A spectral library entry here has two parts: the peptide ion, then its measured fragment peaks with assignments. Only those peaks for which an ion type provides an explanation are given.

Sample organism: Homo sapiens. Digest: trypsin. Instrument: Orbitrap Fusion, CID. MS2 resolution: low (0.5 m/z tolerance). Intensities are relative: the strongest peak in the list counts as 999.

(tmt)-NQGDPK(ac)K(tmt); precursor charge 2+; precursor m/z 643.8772
316.2 (47)[a1]  344.2 (259)[b1]  359.2 (30)[y1-17]
376.3 (999)[y1]  377.3 (41)[y1 iso1]  444.3 (97)[a2]
472.2 (235)[b2]  473.2 (14)[b2 iso1]  501.3 (17)[a3]
512.2 (15)[b3-17]  529.3 (269)[b3]  546.4 (344)[y2]
547.3 (65)[y2 iso1]  625.4 (123)[y3-18]  627.3 (359)[b4-17]
635.3 (374)[p-18^2]  740.5 (30)[y4-18]  758.5 (49)[y4]
815.4 (117)[y5]  911.5 (88)[b6]  926.5 (46)[y6-17]
943.5 (59)[y6]
Confidence in the match: probable

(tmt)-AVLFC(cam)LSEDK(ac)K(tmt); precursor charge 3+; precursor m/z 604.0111
376.3 (999)[y1]  377.4 (170)[y1 iso1]  410.9 (206)[b5^2]
430.3 (108)[y5-18^2]  439.4 (340)[y5^2]  467.4 (520)[b6^2]
495.6 (105)[y6^2]  510.8 (420)[b7^2]  546.3 (285)[y2]
547.3 (93)[y2 iso1]  566.5 (417)[b8-18^2]  576.1 (89)[y7^2]
598.0 (114)[p-18^3]  660.2 (200)[b4]  661.4 (619)[y3]
662.5 (107)[y3 iso1]  718.2 (566)[b10^2]  790.4 (170)[y4]
791.4 (82)[y4 iso1]  820.5 (253)[b5]  877.5 (172)[y5]
878.3 (97)[y5 iso1]  933.4 (248)[b6]  934.5 (174)[b6 iso1]
Confidence in the match: secure

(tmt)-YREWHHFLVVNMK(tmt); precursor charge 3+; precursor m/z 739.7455
376.3 (137)[y1]  501.4 (56)[b5^2]  507.5 (134)[y2]
570.0 (474)[b6^2]  604.3 (53)[y3-17]  609.1 (135)[y8^2 or y12^3]
621.4 (355)[y3]  634.4 (75)[b7-18^2]  643.6 (601)[b7^2]
677.4 (71)[y9^2]  678.3 (130)[b3]  679.4 (42)[b3 iso1]
700.2 (999)[b8^2]  720.5 (461)[y4]  721.4 (105)[y4 iso1]
749.7 (316)[b9^2]  799.2 (448)[b10^2]  819.6 (253)[y5]
820.6 (69)[y5 iso1]  856.3 (256)[b11^2]  864.5 (44)[b4]
932.6 (201)[y6]  933.7 (110)[y6 iso1]  1001.5 (128)[b5]
1002.6 (66)[b5 iso1]  1079.7 (111)[y7]  1080.9 (63)[y7 iso1]
Confidence in the match: secure

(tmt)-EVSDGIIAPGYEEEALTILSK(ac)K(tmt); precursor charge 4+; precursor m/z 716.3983
376.3 (444)[y1]  633.3 (232)[y3]  766.6 (180)[y11^2]
830.5 (688)[b6]  831.6 (164)[b6 iso1]  925.2 (999)[y14^2]
960.7 (232)[y6 or y15^2]
Confidence in the match: secure

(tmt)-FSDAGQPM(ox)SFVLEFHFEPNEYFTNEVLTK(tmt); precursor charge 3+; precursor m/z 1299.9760
579.3 (506)[b3]  590.5 (141)[y3]  689.6 (186)[y4]
707.4 (197)[b5]  835.4 (755)[b6]  836.5 (324)[b6 iso1]
970.1 (228)[b15^2]  1033.6 (138)[y7]  1034.7 (153)[b16-18^2]
1049.5 (356)[y15^2]  1180.8 (159)[y8]  1244.1 (322)[y18^2]
1343.7 (152)[y9]  1684.0 (956)[y12]  1685.0 (999)[y12 iso1]
1813.0 (242)[y13]
Confidence in the match: secure